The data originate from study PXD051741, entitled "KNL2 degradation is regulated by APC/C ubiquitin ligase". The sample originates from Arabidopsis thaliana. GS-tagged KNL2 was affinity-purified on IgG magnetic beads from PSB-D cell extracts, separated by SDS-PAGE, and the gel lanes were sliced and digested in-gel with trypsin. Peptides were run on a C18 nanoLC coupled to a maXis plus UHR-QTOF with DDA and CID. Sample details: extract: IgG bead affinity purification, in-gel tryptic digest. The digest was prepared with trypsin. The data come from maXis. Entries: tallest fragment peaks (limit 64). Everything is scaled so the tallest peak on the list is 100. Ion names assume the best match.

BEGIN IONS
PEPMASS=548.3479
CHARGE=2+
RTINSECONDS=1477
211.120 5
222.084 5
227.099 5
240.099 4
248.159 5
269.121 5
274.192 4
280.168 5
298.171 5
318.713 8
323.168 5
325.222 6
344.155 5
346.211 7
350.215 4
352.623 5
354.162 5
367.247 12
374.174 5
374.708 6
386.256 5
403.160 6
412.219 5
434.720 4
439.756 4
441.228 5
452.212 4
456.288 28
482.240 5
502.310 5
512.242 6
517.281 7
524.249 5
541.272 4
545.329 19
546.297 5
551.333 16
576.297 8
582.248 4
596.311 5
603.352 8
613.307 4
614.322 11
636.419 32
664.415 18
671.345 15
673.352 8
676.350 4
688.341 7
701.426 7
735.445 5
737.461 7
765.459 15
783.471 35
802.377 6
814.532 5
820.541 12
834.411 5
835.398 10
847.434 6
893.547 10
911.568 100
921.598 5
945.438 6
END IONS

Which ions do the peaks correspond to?
248.159 [y_2+ +TK]; 545.329 [y_5+ +PSI]; 701.426 [y_6+ +R]; 911.568 [y_8+ +PI]; 456.288 [y_8++]; 735.445 [b_7+]; 893.547 [y_8-H2O+]; 367.247 [int PIR]; 664.415 [int PIRPSI]

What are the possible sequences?
#1 AIPIRPSITK: confident

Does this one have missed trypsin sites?
None present.

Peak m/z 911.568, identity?
The peak at m/z 911.568 is assigned to y_8+, which represents the last 8 residues (PIRPSITK), charge 1+.